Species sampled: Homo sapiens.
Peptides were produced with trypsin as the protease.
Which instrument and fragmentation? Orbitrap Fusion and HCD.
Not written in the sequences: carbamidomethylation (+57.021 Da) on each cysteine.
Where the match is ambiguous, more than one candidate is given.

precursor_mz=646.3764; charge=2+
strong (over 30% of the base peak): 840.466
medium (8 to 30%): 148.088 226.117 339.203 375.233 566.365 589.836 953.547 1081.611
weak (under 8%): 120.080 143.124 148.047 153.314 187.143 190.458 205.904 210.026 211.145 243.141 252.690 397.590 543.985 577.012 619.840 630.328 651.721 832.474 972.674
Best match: LPQLPITNFSR[Label:13C(6)] - secure, 99%
Modified residues: a heavy SILAC label on R11
Chemical formula: C53[13C]6H96N16O16
Calculated monoisotopic mass: 1290.7392 Da
Species: Homo sapiens
Observed mass: 1290.738 Da
Ion assignments: 840.47: y7, 953.55: y8, 339.20: b3, 226.12: PQ internal, 1081.61: y9, 589.84: y10++, 630.33: y5, 211.15: b2, 120.08: Imm-F